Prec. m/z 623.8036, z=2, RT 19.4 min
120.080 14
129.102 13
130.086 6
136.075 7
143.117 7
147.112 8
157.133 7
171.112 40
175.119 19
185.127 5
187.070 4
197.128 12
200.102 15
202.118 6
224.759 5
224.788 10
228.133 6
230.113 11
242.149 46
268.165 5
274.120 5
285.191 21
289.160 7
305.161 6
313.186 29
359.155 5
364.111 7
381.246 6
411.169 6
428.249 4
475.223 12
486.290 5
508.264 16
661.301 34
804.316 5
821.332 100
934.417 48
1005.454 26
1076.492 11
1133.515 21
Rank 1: LGAAIC(+57.02)WE(+57.02)NR (about even, 45%); else IGAAIC(+57.02)WE(+57.02)NR (about even, 45%)
Ion assignments (best match): {"a2": 143.117, "int AI-CO": 157.133, "b2": 171.112, "y1": 175.119, "int AI": 185.127, "int GAA": 200.102, "b3": 242.149, "int IC(+57.02)": 274.120, "a4": 285.191, "y2": 289.160, "b4": 313.186, "y5++": 411.169, "y3": 475.223, "y4": 661.301, "y5-NH3": 804.316, "y5": 821.332, "y6": 934.417, "y7": 1005.454, "y8": 1076.492, "y9": 1133.515}

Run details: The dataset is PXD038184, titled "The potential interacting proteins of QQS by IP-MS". Biological source: Arabidopsis thaliana. Conditions of this sample: material: anthers; time: flower stage 12-15; extract: immunoprecipitate. The proteins were cleaved with trypsin. Tandem mass spectra were obtained on LTQ by means of HCD fragmentation.